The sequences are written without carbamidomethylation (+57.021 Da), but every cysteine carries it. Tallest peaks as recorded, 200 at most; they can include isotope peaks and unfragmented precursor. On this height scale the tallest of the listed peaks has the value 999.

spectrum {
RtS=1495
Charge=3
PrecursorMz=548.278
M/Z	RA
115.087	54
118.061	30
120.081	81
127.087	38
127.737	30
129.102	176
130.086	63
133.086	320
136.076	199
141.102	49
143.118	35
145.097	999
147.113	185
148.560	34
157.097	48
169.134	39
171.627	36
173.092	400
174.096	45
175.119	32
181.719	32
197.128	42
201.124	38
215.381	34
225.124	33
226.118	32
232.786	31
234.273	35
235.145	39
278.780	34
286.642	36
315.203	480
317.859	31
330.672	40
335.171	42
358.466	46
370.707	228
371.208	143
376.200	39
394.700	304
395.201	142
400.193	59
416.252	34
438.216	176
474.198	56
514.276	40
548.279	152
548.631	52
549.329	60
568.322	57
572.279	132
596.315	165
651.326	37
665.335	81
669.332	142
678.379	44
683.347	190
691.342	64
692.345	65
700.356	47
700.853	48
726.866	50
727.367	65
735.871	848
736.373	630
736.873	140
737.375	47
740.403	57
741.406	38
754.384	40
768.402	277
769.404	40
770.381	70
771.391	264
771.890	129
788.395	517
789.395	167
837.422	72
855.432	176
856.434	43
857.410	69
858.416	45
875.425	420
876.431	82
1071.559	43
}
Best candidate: TAAGRDPVSPW(+31.99)GTPAK (85%); or something unlisted (15%)
Theoretical neutral mass: 1641.8111 Da; Cleavages seen: 11 of 15; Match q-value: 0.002; Source protein: Large ribosomal subunit protein uL2 (rplB, Q0K622)
Interpreted peaks:
mz,ion
129.10,y(1)-18
130.09,y(1)-17
145.10,a(2)
147.11,y(1)
169.13,PV-28 internal
173.09,b(2)
174.10,b(2) iso1
197.13,PV internal
201.12,y(2)-17
226.12,b(3)-18
286.64,b(6)^2+
315.20,y(3)
335.17,b(7)^2+
394.70,y(7)^2+
395.20,y(7)^2+ iso1
400.19,AGRD internal
416.25,y(4)
438.22,y(8)^2+
474.20,PW(+31.99)GT internal
548.28,parent^3+
572.28,b(6)
651.33,b(7)-18
669.33,b(7)
691.34,y(6)
700.36,y(13)^2+
700.85,y(13)^2+ iso1
726.87,y(14)-18^2+
727.37,y(14)-18^2+ iso1
735.87,y(14)^2+
736.37,y(14)^2+ iso1
736.87,y(14)^2+ iso2
737.38,y(14)^2+ iso3
740.40,a(8)
741.41,a(8) iso1
768.40,b(8)
769.40,b(8) iso1
770.38,y(7)-18
771.39,y(15)^2+
771.89,y(15)^2+ iso1
788.40,y(7)
789.40,y(7) iso1
837.42,b(9)-18
855.43,b(9)
856.43,b(9) iso1
857.41,y(8)-18
858.42,y(8)-18 iso1
875.43,y(8)
876.43,y(8) iso1

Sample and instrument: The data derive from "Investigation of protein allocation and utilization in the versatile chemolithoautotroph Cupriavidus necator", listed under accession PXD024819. Organism: Cupriavidus necator H16. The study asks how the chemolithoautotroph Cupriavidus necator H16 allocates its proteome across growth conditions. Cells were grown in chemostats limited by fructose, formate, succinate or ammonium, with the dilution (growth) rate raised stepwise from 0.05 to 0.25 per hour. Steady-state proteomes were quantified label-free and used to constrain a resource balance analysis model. Sample details: strain: H16 (DSM 428); genome: GCA_000009285.2; material: whole cells; setting: chemostat steady state; medium: minimal medium, ammonium limitation (fructose carbon source); dilution rate: 0.25 per hour. The digesting enzyme was trypsin. MS/MS on Q Exactive HF, fragmentation by HCD.